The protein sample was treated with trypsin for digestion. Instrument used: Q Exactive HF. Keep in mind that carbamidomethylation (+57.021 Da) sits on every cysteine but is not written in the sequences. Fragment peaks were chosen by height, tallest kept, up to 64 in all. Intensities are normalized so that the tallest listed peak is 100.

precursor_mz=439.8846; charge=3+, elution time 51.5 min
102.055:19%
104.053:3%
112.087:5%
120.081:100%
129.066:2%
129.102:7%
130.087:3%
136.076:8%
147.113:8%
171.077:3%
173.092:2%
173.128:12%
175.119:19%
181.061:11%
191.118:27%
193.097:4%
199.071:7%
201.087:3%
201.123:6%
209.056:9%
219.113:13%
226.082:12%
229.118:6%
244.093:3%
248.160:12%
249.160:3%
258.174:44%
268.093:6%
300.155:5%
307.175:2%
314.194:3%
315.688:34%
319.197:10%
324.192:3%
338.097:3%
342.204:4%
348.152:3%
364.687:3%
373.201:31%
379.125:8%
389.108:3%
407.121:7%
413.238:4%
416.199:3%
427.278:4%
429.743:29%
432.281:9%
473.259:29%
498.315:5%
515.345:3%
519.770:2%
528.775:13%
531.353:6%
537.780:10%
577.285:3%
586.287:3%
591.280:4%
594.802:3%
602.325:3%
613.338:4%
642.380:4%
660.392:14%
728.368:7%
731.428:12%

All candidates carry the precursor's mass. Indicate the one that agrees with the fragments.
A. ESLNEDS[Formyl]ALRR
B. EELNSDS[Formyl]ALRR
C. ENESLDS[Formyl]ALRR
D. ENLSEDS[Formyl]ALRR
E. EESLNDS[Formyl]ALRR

Best fit: C
Looking at matched b and y ions, we get 6 for A, 6 for B, 10 for C, 8 for D and 6 for E.

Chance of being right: 90%
Assigned peaks:
258.174,y4²⁺
315.688,y5²⁺
373.201,y6²⁺
429.743,y7²⁺
473.259,y8²⁺
102.055,a1
175.119,y1
528.775,y9-H2O²⁺
226.082,b2-H2O
173.128,internal-SL-CO
537.780,y9²⁺
728.368,y6-NH3
229.118,internal-LD
201.123,internal-SL
498.315,y4-NH3
112.087,imm. R-NH3
300.155,internal-S[Formyl]AL
427.278,y3-NH3
613.338,y5-NH3
594.802,y10²⁺
244.093,b2
314.194,y2-NH3
364.687,y6-NH3²⁺
515.345,y4
586.287,y10-NH3²⁺
307.175,y5-NH3²⁺